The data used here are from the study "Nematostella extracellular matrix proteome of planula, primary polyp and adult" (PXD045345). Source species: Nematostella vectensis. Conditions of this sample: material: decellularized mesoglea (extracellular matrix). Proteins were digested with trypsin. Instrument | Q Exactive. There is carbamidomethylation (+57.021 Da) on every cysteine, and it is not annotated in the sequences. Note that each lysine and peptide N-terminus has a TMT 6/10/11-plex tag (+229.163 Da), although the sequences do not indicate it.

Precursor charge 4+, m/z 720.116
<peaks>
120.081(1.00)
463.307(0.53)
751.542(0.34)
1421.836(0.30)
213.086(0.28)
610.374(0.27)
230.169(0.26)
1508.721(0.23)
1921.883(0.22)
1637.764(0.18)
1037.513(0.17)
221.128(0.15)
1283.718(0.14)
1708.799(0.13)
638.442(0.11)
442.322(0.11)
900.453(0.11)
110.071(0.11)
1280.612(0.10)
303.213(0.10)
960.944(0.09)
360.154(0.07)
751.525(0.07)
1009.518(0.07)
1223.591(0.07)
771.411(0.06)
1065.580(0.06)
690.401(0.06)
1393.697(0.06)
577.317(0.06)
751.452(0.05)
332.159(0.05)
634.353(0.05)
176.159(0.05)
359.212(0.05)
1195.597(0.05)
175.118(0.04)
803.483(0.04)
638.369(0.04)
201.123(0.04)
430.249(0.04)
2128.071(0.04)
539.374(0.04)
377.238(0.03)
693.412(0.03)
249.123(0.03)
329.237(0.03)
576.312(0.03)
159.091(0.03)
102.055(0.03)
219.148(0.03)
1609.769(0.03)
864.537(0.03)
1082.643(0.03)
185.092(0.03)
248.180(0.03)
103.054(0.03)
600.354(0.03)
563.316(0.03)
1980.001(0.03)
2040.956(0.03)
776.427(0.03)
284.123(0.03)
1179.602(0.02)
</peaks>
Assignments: 102.06 Imm-E, 110.07 Imm-H, 120.08 Imm-F, 159.09 Imm-W, 185.09 int PD-CO, 201.12 int VT, 213.09 int PD, 221.13 int TF-CO, 230.17 intact tag, 249.12 int TF, 284.12 int APD, 360.15 int PDF, 377.24 b1, 463.31 y2, 563.32 b2, 576.31 y8-H2O++, 610.37 y3, 634.35 b3, 693.41 y4-H2O, 771.41 b4, 900.45 b5, 960.94 b14++, 1009.52 a6, 1037.51 b6, 1195.60 a7, 1223.59 b7, 1280.61 b8, 1393.70 b9, 1508.72 b10, 1609.77 a11, 1637.76 b11, 1708.80 b12
Interpretation: FWAHEHWGLDEAPDFVTFSK
Assignment confidence: firm
Modifications: only the fixed ones; Theoretical neutral mass: 2876.4328 Da; Explained intensity: 65%; Cleavages seen: 15 of 19; Source protein: (S)-3-amino-2-methylpropionate transaminase (NEMVEDRAFT_v1g227385, A7SPT6); Organism: Nematostella vectensis; Residues the ladder does not order: P13-D14, F15-T17, S19-K20